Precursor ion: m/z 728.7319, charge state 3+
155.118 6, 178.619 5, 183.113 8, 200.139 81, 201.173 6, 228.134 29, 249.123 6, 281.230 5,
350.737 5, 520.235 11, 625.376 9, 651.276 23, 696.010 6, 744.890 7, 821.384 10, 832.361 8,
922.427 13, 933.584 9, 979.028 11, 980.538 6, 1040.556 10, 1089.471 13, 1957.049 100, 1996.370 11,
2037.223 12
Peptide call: NINLQLRPSLITGIMKDSGN
ID confidence: highly likely
Mods: none; Molecular formula: C93H162N28O30S; Calculated mass: 2183.1732 Da; Error: +0.3 ppm; Explained intensity: 70%; Organism: Homo sapiens; Order not shown by the fragments: N1-I2, N3-L6, R7-I11, G13-I14, K16-N20
Identified fragments: 200.139 a2, 228.134 b2, 520.235 y5, 651.276 y6, 744.890 y14 2+, 821.384 y8, 922.427 y9, 979.028 y18 2+, 1957.049 y18

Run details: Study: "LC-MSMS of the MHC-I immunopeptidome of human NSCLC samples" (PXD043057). The sample was prepared from Homo sapiens. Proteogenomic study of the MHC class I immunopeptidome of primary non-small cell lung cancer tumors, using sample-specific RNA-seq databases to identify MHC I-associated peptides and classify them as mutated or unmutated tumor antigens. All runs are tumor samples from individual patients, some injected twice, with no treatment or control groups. Frozen tumor tissue homogenized in CHAPS lysis buffer; MHC I complexes immunoprecipitated with W6/32 antibody beads, acid-eluted, peptides desalted on C18 stage tips; label-free nanoLC-MS/MS (C18, positive mode) on Q Exactive HF or Orbitrap Exploris 480. Sample details: material: lung tumor tissue; clinical group: non-small cell lung carcinoma; extract: MHC class I immunoprecipitation (W6/32), eluted peptides. These are peptides measured without any protease digest.